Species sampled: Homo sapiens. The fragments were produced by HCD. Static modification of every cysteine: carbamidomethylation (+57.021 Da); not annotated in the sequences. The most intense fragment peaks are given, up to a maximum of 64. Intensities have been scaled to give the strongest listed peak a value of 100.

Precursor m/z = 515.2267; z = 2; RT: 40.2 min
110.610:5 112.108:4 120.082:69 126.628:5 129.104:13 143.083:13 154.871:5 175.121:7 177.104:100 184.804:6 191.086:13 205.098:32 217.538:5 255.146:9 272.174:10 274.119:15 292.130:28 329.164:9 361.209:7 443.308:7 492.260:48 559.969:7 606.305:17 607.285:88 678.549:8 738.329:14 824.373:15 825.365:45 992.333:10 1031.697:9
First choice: GFSMN[+0.9840]GYPR - almost certain, 99%
Chemical formula: C45H64N12O14S
Calculated monoisotopic mass: 1028.4386 Da
Precursor mass error: +0.3 ppm
Explained intensity: 75%
Protein: DnaJ homolog subfamily B member 4 (DNAJB4, Q9UDY4)
Protein positions: 136-144
Peak annotations:
110.610 5 none
112.108 4 none
120.082 69 F immonium
126.628 5 none
129.104 13 none
143.083 13 none
154.871 5 none
175.121 7 y(1)
177.104 100 a(2)
184.804 6 none
191.086 13 none
205.098 32 b(2)
217.538 5 none
255.146 9 y(2)-NH3
272.174 10 y(2)
274.119 15 b(3)-H2O
292.130 28 b(3)
329.164 9 none
361.209 7 none
443.308 7 none
492.260 48 y(4)
559.969 7 none
606.305 17 none
607.285 88 y(5)
678.549 8 none
738.329 14 y(6)
824.373 15 none
825.365 45 y(7)
992.333 10 none
1031.697 9 none